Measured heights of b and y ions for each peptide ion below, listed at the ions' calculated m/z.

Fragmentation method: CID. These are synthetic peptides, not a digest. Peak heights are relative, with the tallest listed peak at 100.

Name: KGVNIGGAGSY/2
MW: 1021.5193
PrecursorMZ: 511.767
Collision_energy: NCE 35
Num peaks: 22
182.0812 47 y1
186.1237 1 b2
269.1132 20 y2
285.1739 7 b6(2+)
285.1921 7 b3
326.1347 20 y3
349.2032 1 b8(2+)
377.7140 1 b9(2+)
397.1718 6 y4
399.2350 14 b4
421.2299 22 b10(2+)
454.1932 9 y5
511.2147 1 y6
569.3406 11 b6
624.2988 13 y7
626.3621 11 b7
697.3992 41 b8
738.3417 9 y8
754.4206 34 b9
837.4101 1 y9
841.4526 100 b10
894.4316 1 y10

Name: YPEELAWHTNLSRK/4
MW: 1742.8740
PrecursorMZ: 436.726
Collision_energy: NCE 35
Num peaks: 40
147.1128 15 y1
152.1106 1 y2(2+)
168.4482 1 y4(3+)
195.6266 1 y3(2+)
240.1451 1 y6(3+)
252.1686 2 y4(2+)
261.1234 19 b2
285.8314 17 y7(3+)
303.2139 9 y2
309.1901 2 y5(2+)
347.8578 31 y8(3+)
359.7140 22 y6(2+)
371.5368 39 y9(3+)
390.1660 22 b3
390.2459 22 y3
409.2315 47 y10(3+)
428.2434 100 y7(2+)
452.2457 4 y11(3+)
495.2599 17 y12(3+)
503.3300 8 y4
513.7376 10 b8(2+)
519.2086 33 b4
521.2831 84 y8(2+)
533.2634 6 b13(3+)
556.8016 62 y9(2+)
564.2615 3 b9(2+)
613.3436 33 y10(2+)
617.3729 5 y5
621.2829 17 b10(2+)
632.2926 30 b5
677.8250 45 b11(2+)
677.8649 45 y11(2+)
703.3297 15 b6
718.4206 11 y6
721.3409 1 b12(2+)
742.3862 19 y12(2+)
799.3915 1 b13(2+)
855.4796 1 y7
889.4091 1 b7
1112.5959 1 y9

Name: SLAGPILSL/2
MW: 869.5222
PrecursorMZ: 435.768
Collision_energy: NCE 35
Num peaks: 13
132.1019 6 y1
201.1234 6 b2
219.1339 13 y2
272.1605 2 b3
329.1819 5 b4
332.2180 6 y3
426.2347 100 b5
539.3188 9 b6
542.3548 2 y5
599.3763 3 y6
652.4028 15 b7
670.4134 5 y7
739.4349 27 b8